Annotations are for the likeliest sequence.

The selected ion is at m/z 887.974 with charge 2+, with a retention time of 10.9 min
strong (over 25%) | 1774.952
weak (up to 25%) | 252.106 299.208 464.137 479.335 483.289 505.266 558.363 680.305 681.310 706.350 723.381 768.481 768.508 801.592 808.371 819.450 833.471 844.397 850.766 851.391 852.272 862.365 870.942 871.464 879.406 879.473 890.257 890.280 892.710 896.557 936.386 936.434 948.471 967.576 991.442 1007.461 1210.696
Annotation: 252.106 is b2 | 558.363 is y5 | 680.305 is b6 | 768.508 is y7 | 808.371 is b7 | 819.450 is y16^2 | 862.365 is b8-17 | 879.406 is b8 | 879.473 is parent-17^2 | 896.557 is y9 | 936.434 is b9 | 967.576 is y10 | 1007.461 is b10 | 1774.952 is parent
Call: HNLSNNQAGAPIANLIK
How sure: very strong, 99%
PTMs: none | Intensity explained: 73% | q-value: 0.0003 | Observed mass: 1773.933 Da

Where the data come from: The protease used was trypsin.